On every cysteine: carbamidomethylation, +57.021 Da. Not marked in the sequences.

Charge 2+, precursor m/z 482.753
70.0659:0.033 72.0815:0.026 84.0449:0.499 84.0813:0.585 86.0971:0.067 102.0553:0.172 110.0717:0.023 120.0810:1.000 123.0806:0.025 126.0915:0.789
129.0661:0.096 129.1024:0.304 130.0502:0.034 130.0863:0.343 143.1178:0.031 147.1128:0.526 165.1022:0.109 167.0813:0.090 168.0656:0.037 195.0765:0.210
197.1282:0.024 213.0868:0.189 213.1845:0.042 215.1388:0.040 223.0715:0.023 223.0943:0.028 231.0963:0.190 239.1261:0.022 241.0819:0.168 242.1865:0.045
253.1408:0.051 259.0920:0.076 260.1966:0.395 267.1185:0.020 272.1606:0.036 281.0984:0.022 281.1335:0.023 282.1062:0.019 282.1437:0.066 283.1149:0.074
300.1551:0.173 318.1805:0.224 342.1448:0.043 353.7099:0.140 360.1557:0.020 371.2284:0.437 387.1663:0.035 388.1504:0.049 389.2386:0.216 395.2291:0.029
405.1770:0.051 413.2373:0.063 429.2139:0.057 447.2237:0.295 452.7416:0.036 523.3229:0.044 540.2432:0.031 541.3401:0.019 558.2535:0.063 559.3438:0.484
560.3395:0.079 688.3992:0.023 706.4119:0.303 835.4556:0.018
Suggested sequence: EEFEK[Acetyl]LK
How sure: 0.50
Other possibilities: EEFK[Acetyl]ELK, 0.45
Interpreted peaks, assuming the first:
imm(E-H2O): 84.0449
imm(K-NH3): 84.0813
imm(L/I): 86.0971
a1: 102.0553
imm(F): 120.0810
imm(K(ac)-NH3): 126.0915
y1-H2O: 129.1024
y1-NH3: 130.0863
imm(K(ac)): 143.1178
y1: 147.1128
a2: 231.0963
b2-H2O: 241.0819
y2-H2O: 242.1865
b2: 259.0920
y2: 260.1966
internal EK[Acetyl]-CO: 272.1606
internal EK[Acetyl]-H2O: 282.1437
internal EK[Acetyl]: 300.1551
y5 2+: 353.7099
b3-H2O: 388.1504
internal EK[Acetyl]L-H2O: 395.2291
internal EK[Acetyl]L: 413.2373
internal FEK[Acetyl]-H2O: 429.2139
internal FEK[Acetyl]: 447.2237
y4: 559.3438
y5-H2O: 688.3992
y5: 706.4119
y6: 835.4556

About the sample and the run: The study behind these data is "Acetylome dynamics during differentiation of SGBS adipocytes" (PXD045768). The sample was obtained from Homo sapiens. Urea lysis, reduction/alkylation, tryptic digestion, acetyl-lysine peptide immunoaffinity enrichment (PTMScan); label-free nanoLC C18 170 min gradient, Q Exactive HF positive-mode DDA top 10. The proteins had been digested by trypsin. Acquired on Q Exactive HF.